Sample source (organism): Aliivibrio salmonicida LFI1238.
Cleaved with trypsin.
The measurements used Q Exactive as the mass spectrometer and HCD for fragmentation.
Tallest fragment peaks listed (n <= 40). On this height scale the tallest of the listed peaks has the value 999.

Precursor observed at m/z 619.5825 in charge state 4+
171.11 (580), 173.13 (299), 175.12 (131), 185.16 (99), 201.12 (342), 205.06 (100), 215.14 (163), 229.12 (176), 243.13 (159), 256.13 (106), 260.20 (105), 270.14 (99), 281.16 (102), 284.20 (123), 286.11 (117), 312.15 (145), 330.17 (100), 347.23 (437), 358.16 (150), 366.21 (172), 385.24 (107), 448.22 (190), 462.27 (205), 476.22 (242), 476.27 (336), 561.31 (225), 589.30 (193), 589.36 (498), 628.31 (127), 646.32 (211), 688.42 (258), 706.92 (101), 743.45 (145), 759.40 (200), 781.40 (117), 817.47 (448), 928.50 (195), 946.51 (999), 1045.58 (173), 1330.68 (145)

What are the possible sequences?
AVITGM(ox)GIVSSIGNNVEEVLESLK 0.99

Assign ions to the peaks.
[(260.20, "y(2)"), (347.23, "y(3)"), (476.27, "y(4)"), (589.36, "y(5)"), (688.42, "y(6)"), (817.47, "y(7)"), (946.51, "y(8)"), (1045.58, "y(9)"), (1330.68, "y(12)"), (171.11, "b(2)"), (284.20, "b(3)"), (385.24, "b(4)"), (589.30, "b(6)"), (646.32, "b(7)"), (759.40, "b(8)"), (928.50, "y(8)-H2O"), (628.31, "b(7)-H2O"), (561.31, "a(6)"), (173.13, "internal-SI-CO"), (201.12, "internal-SI"), (205.06, "internal-GM(ox)"), (215.14, "internal-IT"), (229.12, "internal-VE"), (243.13, "internal-LE"), (286.11, "internal-GNN"), (312.15, "internal-LES-H2O"), (330.17, "internal-LES"), (358.16, "internal-VEE")]

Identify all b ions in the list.
b2, b3, b4, b6, b7 and b8.

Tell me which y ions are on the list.
y2, y3, y4, y5, y6, y7, y8, y9 and y12.